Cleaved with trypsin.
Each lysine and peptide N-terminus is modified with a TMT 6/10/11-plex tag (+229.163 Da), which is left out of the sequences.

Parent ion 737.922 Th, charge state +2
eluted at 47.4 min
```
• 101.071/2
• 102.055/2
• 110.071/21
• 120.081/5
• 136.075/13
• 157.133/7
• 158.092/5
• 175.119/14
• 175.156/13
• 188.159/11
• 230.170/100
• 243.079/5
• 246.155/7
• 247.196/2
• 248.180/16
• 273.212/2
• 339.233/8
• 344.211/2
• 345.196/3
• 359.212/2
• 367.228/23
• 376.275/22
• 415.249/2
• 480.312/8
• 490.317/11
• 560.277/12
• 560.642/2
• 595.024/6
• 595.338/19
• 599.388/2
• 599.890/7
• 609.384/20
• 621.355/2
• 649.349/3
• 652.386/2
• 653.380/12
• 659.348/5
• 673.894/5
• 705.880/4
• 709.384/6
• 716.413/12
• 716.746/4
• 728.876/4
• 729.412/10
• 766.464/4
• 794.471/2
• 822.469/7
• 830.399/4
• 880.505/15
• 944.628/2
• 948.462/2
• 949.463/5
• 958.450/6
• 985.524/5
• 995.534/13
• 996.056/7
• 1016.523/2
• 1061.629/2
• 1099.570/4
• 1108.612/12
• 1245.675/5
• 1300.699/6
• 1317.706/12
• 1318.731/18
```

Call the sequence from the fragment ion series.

Precursor: m/z 737.922; charge: 2+; neutral mass: 1473.829 Da.

y series read C-terminus first; origin at water plus a proton (19.018):
y1 376.275: +357.257 = K(+229.16)
y2 490.317: +114.042 = N
y3 653.380: +163.063 = Y
y4 766.464: +113.084 = L/I
y5 880.505: +114.041 = N
y6 995.534: +115.029 = D
y7 1108.612: +113.078 = L/I
MH+ exceeds the last y ion by 366.22, corresponding to H with the terminal +229.16

The b series goes from the N-terminus, and its starting value is a proton (1.007):
b1 367.228: +366.221 = H with the terminal +229.16
b2 480.312: +113.084 = L/I
b3 595.338: +115.026 = D
b4 709.384: +114.046 = N
b5 822.469: +113.085 = L/I
b6 985.524: +163.055 = Y
b7 1099.570: +114.046 = N
MH+ minus water minus the last b ion: 357.26 = K(+229.16)

Match: HLDNLYNK, calculated mass 1473.835 Da. The mass differences alone cannot distinguish L from I.

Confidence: 99%
Fragment matches: {"y1": 376.275, "y2": 490.317, "y3": 653.380, "y4": 766.464, "y5": 880.505, "y6": 995.534, "y7": 1108.612, "b1": 367.228, "b2": 480.312, "b3": 595.338, "b4": 709.384, "b5": 822.469, "b6": 985.524, "b7": 1099.570, "a1": 339.233, "a5": 794.471, "p-NH3 2+": 729.412, "Imm-H": 110.071, "Imm-Y": 136.075, "intact tag": 230.170}